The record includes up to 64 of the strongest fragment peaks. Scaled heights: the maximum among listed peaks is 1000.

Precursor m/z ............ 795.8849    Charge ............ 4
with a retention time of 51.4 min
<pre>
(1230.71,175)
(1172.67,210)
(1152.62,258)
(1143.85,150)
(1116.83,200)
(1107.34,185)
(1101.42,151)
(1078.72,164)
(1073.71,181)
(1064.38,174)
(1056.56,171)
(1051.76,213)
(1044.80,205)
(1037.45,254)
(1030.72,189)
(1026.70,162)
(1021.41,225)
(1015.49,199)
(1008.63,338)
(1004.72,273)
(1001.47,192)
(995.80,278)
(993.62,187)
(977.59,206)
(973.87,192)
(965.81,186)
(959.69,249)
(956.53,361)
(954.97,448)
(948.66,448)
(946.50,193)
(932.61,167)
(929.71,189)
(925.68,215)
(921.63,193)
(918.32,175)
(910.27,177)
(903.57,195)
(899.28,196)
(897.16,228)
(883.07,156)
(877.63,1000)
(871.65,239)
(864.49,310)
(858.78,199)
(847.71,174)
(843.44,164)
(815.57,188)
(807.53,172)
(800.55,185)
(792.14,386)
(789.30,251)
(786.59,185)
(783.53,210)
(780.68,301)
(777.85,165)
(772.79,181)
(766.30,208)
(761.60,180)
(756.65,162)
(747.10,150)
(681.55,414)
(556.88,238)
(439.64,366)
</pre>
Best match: ASGVNFNFHSEGNKFQDAGPQAPVGSVYQK
Confidence: very strong
PTMs: none | Elemental formula: C141H206N40O45 | Calculated monoisotopic mass: 3179.5061 Da | Bonds covered: 8 of 29 | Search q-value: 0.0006 | From protein: Drebrin-like protein isoform X1 (DBNL, A0A6J0UGD5) | Position in protein: 135-164 | Taxon: Pogona vitticeps | Residues the ladder does not order: A1-S2, G3-Q16, D17-A18, P20-Q21, G25-K30
Ion assignments:
<pre>
(1230.71,175) [y(12)]
(1172.67,210) [y(22) 2+ or b(11)-H2O]
(1152.62,258) [b(22) 2+]
(1143.85,150) [none]
(1116.83,200) [none]
(1107.34,185) [none]
(1101.42,151) [none]
(1078.72,164) [none]
(1073.71,181) [none]
(1064.38,174) [none]
(1056.56,171) [none]
(1051.76,213) [none]
(1044.80,205) [none]
(1037.45,254) [none]
(1030.72,189) [none]
(1026.70,162) [none]
(1021.41,225) [none]
(1015.49,199) [none]
(1008.63,338) [y(28) 3+]
(1004.72,273) [b(19) 2+]
(1001.47,192) [none]
(995.80,278) [none]
(993.62,187) [none]
(977.59,206) [none]
(973.87,192) [none]
(965.81,186) [none]
(959.69,249) [none]
(956.53,361) [y(26) 3+ or b(9)-H2O]
(954.97,448) [none]
(948.66,448) [y(9)]
(946.50,193) [none]
(932.61,167) [none]
(929.71,189) [none]
(925.68,215) [none]
(921.63,193) [none]
(918.32,175) [none]
(910.27,177) [none]
(903.57,195) [none]
(899.28,196) [none]
(897.16,228) [none]
(883.07,156) [b(16) 2+]
(877.63,1000) [y(8)]
(871.65,239) [none]
(864.49,310) [none]
(858.78,199) [none]
(847.71,174) [none]
(843.44,164) [none]
(815.57,188) [none]
(807.53,172) [none]
(800.55,185) [none]
(792.14,386) [none]
(789.30,251) [none]
(786.59,185) [none]
(783.53,210) [none]
(780.68,301) [y(7)]
(777.85,165) [none]
(772.79,181) [none]
(766.30,208) [none]
(761.60,180) [none]
(756.65,162) [none]
(747.10,150) [none]
(681.55,414) [y(6)]
(556.88,238) [none]
(439.64,366) [y(8) 2+]
</pre>

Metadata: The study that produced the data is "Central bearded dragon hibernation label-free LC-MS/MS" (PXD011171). Source species: Pogona vitticeps. Tissue homogenized in RIPA buffer with protease inhibitors, trypsin digestion, nanoLC C18 60 min gradient, Orbitrap Fusion Lumos positive DDA, HCD with ion-trap MS2, label-free quantification, Mascot search. Digestion of the proteins employed trypsin. Spectra were acquired on Orbitrap Fusion Lumos. Fragment tolerance: 0.5 m/z.